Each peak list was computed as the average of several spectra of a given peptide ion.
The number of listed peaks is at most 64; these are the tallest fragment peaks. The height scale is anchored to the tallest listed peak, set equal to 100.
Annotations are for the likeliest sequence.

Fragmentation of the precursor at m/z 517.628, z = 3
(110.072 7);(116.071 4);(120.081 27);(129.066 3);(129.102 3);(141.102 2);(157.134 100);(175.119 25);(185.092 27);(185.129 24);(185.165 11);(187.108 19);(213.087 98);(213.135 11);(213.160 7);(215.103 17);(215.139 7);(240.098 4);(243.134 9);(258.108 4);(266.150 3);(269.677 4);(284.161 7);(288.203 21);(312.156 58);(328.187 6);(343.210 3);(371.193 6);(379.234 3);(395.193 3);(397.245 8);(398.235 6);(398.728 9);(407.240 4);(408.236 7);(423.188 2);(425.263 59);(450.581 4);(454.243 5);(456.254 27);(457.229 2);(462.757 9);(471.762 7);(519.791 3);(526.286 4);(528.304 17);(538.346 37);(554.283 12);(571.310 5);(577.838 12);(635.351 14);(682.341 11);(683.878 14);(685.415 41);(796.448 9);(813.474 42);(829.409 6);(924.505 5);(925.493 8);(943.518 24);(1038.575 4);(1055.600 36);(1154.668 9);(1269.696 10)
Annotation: {"175.119": "y(1)", "288.203": "y(2)", "425.263": "y(3)", "213.135": "y(3)^2+", "538.346": "y(4)", "269.677": "y(4)^2+", "685.415": "y(5)", "343.210": "y(5)^2+", "813.474": "y(6)", "407.240": "y(6)^2+", "471.762": "y(7)^2+", "1055.600": "y(8)", "528.304": "y(8)^2+", "1154.668": "y(9)", "577.838": "y(9)^2+", "1269.696": "y(10)", "635.351": "y(10)^2+", "683.878": "y(11)^2+", "456.254": "y(11)^3+", "185.129": "b(2)", "408.236": "y(3)-NH3", "796.448": "y(6)-NH3", "398.728": "y(6)-NH3^2+", "924.505": "y(7)-H2O", "925.493": "y(7)-NH3", "462.757": "y(7)-H2O^2+", "1038.575": "y(8)-NH3", "519.791": "y(8)-NH3^2+", "157.134": "a(2)", "185.092": "int PD-CO", "185.165": "int VL-CO", "187.108": "int DV-CO", "213.087": "int PD", "213.160": "int VL", "215.103": "int DV", "215.139": "int LE-CO", "240.098": "int EQ-H2O", "243.134": "int LE", "258.108": "int EQ", "312.156": "int PDV", "328.187": "int DVL", "371.193": "int LEQ", "457.229": "int DVLE", "554.283": "int PDVLE", "682.341": "int PDVLEQ", "110.072": "Imm-H", "120.081": "Imm-F"}
Possible sequences:
* ALPDVLEQFIHLR (very high)
Modifications: none; Monoisotopic mass: 1549.8617 Da; Share of listed intensity explained: 91%; Backbone bonds with an ion: 11 of 12; Protein match: ATP synthase subunit delta (atpH, P0ABA4); Protein positions: 88-100; Organism: Escherichia coli; Order taken from the database: A1-L2

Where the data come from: The sample derives from Escherichia coli. Fragmentation used: HCD.